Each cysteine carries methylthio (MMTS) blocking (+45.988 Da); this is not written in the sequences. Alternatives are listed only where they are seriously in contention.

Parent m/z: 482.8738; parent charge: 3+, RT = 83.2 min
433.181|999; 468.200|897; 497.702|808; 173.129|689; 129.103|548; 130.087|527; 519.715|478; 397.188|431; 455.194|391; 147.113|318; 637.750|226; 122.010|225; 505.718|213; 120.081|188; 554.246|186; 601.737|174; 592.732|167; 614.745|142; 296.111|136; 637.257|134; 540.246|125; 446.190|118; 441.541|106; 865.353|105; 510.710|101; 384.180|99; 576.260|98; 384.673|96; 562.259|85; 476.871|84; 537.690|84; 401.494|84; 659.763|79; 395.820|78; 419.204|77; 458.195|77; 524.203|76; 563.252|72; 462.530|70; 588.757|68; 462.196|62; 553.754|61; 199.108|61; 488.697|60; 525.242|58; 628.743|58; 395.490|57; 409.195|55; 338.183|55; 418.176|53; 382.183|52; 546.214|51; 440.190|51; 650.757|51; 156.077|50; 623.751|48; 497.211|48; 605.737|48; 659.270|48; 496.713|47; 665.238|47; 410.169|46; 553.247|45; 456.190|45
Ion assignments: y1 147.113, y2 296.111, y3 409.195, y10^2 623.751, b3 338.183, b8^2 455.194, b9^2 519.715, b10^2 576.260, b11^2 650.757, y1-H2O 129.103, y1-NH3 130.087, y9-H2O^2 546.214, y10-H2O^2 614.745, b8-H2O^2 446.190, b9-H2O^2 510.710, a2 173.129, p-H2O^3 476.871, immonium F 120.081
Peptide call: SLHTLFGDELCK and a calcium ion in place of two protons (+37.947 Da), position not fixed by the fragments
Probability correct: 0.90
Next best: none

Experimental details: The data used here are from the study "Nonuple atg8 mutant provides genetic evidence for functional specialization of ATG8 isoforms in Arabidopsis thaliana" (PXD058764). The sample was prepared from Arabidopsis thaliana. Experimental condition: strain: Col-0; material: seedlings, 7-day-old; extract: streptavidin pull-down of biotinylated proteins, on-bead trypsin digest. The digest was prepared with trypsin. The peptide ions were fragmented by HCD; the mass spectrometer was Orbitrap Exploris 480.